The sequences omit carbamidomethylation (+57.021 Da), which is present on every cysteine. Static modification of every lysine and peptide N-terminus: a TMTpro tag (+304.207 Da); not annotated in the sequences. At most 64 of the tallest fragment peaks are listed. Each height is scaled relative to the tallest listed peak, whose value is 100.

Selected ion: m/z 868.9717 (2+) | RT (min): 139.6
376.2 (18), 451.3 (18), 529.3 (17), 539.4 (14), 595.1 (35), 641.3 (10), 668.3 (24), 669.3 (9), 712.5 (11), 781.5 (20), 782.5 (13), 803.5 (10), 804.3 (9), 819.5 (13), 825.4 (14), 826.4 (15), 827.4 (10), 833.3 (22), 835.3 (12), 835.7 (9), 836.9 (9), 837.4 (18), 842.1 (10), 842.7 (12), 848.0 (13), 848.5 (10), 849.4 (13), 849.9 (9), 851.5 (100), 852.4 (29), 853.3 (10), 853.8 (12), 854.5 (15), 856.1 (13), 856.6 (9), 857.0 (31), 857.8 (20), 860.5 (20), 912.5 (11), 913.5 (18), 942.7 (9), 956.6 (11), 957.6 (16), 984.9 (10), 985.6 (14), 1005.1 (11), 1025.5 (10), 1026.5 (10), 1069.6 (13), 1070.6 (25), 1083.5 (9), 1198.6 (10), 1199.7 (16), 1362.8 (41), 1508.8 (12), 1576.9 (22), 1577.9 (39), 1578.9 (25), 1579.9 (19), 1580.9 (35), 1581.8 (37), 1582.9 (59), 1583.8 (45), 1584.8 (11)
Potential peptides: {"AYELMLGFYGIR": 0.90}
Theoretical neutral mass: 1735.9292 Da | Precursor mass error: -0.2 ppm | Explained intensity: 14% | Taxon: Homo sapiens | Observed mass: 1735.929 Da
Assigned peaks: b3+ (668.3) | b4+ (781.5) | b1+ (376.2) | b2+ (539.4) | y7+ (825.4) | y9+ (1069.6) | y8+ (956.6) | y6+ (712.5) | b5+ (912.5) | b6+ (1025.5) | y10+ (1198.6) | b3+ isotope (669.3)

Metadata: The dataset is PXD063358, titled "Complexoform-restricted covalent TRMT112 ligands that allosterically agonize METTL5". Sample from Homo sapiens. Conditions of this sample: strain: Ramos; material: cells; extract: streptavidin enrichment of probe-labelled proteins (protein-directed ABPP); method: TMT multiplex, MS3, Orbitrap; multiplexed conditions: DMSO or competitors FWG-1A, FWG-1B, FWG-2A, FWG-2B (50 µM, 3 h) followed by alkyne probes FWG-3A, FWG-3B, FWG-4A, FWG-4B (10 µM, 1 h); fraction: 01. Digestion enzyme: trypsin. Fragmentation | CID. Fragments were measured at unit resolution, so match them within 0.5 m/z.